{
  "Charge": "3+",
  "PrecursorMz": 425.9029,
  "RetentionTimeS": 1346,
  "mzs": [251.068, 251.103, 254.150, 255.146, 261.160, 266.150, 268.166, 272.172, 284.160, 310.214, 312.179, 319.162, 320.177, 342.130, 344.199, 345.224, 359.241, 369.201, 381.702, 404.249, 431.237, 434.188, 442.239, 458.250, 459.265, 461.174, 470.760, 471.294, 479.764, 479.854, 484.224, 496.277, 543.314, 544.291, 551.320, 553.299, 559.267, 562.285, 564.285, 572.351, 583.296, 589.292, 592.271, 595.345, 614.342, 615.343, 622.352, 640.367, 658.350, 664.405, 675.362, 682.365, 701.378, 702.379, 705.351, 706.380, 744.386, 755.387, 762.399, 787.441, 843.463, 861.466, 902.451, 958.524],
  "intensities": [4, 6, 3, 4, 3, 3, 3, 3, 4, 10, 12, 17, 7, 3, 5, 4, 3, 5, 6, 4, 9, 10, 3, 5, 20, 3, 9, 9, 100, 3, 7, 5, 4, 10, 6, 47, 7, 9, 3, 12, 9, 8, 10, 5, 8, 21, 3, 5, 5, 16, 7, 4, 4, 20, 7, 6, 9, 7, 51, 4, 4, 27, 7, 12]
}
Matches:
1. AVFPVSLKDN(deam)GK (confidence 95%)
Modified residues: deamidation on N10
Bonds covered: 8 of 11
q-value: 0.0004
Organism: Myxococcus xanthus
Order not fixed by the main ion series: A1-V2, N10-K12
What each peak is:
266.15	int(PVS-H2O)
284.16	int(PVS)
319.16	y3
320.18	y9^3
344.20	int(VFP)
369.20	y10^3
381.70	y7^2
431.24	y8^2
434.19	y4
470.76	b9-NH3^2
479.76	y9^2
544.29	y10-H2O^2
553.30	y10^2
562.29	y5
640.37	int(PVSLKD)
675.36	y6
744.39	y7-H2O
762.40	y7
843.46	y8-H2O
861.47	y8
958.52	y9

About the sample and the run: The sample was prepared from Myxococcus xanthus DK 1622. Protein cleavage by trypsin. Which instrument and fragmentation? Orbitrap Exploris 480 and HCD.